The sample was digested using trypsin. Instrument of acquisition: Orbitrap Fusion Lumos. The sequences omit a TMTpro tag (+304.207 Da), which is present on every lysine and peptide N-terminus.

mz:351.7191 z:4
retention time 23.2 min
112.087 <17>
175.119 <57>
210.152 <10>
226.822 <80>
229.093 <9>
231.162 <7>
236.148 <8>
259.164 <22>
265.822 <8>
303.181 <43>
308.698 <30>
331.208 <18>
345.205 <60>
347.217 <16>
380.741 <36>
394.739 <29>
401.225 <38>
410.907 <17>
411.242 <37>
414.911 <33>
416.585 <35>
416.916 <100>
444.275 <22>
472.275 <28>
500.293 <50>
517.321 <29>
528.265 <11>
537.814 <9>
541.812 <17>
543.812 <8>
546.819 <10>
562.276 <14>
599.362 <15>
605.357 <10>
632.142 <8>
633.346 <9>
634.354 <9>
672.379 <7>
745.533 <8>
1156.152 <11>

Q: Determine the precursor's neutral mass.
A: 1402.847 Da, which is the difference m/z − 1.00728 multiplied by 4.

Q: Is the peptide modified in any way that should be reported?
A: Modifications to report: none.

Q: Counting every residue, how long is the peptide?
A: Peptide length = 9 residues.

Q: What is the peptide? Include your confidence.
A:
  RNNVVVSRR | 0.98

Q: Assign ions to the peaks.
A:
112.087 → imm. R-NH3
175.119 → y1
229.093 → int(NN)
231.162 → b1^2
259.164 → y4^2
308.698 → y5^2
345.205 → b3^2
347.217 → precursor-H2O^4
394.739 → b4^2
401.225 → y3-NH3
444.275 → b5^2
472.275 → y8^2
500.293 → y4-NH3
517.321 → y4
599.362 → y5-NH3
672.379 → b3-NH3

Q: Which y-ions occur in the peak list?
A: y1, y4, y5 and y8.

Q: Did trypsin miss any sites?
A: The missed-cleavage count is 2, with no cut after R1 and R8.

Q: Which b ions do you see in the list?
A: b1, b3, b4 and b5.

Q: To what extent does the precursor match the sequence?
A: Error in ppm: +2.2 (calculated m/z 351.7183).